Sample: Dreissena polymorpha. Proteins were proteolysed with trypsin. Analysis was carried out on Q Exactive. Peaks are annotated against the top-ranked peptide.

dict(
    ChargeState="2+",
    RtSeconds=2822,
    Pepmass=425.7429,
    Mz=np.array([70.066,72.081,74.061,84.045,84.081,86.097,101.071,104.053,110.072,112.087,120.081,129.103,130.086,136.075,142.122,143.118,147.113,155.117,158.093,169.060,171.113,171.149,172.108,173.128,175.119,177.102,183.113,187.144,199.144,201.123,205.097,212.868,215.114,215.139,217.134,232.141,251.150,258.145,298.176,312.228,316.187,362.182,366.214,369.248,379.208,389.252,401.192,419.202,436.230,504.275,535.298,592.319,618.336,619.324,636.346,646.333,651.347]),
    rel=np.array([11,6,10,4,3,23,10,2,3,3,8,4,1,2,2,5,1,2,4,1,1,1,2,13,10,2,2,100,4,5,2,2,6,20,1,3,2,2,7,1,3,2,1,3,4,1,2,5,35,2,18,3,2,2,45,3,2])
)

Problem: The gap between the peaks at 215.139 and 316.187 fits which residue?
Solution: Subtraction gives 101.048, which matches the residue mass of threonine (T) (101.048).

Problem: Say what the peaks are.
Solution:
y1 +R: 175.119
y2 +G: 232.141
y3 +F: 379.208
y4 +G: 436.230
y5 +V: 535.298
y6 +T: 636.346
b2 +TL: 215.139
b3 +T: 316.187
y1-NH3: 158.093
y2-NH3: 215.114
y3-NH3: 362.182
y4-NH3: 419.202
y6-H2O: 618.336
y6-NH3: 619.324
y7-H2O(2+): 366.214
b3-H2O: 298.176
a1: 74.061
a2: 187.144
TV-CO internal: 173.128
GF-CO internal: 177.102
TV-H2O internal: 183.113
TV internal: 201.123
GF internal: 205.097
TVG internal: 258.145
immonium V: 72.081
immonium L/I: 86.097
immonium R-NH3: 112.087
immonium F: 120.081

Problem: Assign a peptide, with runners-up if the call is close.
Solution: TLTVGFGR
Chance of being right: 99%
Runners-up: none

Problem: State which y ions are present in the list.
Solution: y1, y2, y3, y4, y5 and y6.

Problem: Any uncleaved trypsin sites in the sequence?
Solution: No missed cleavages.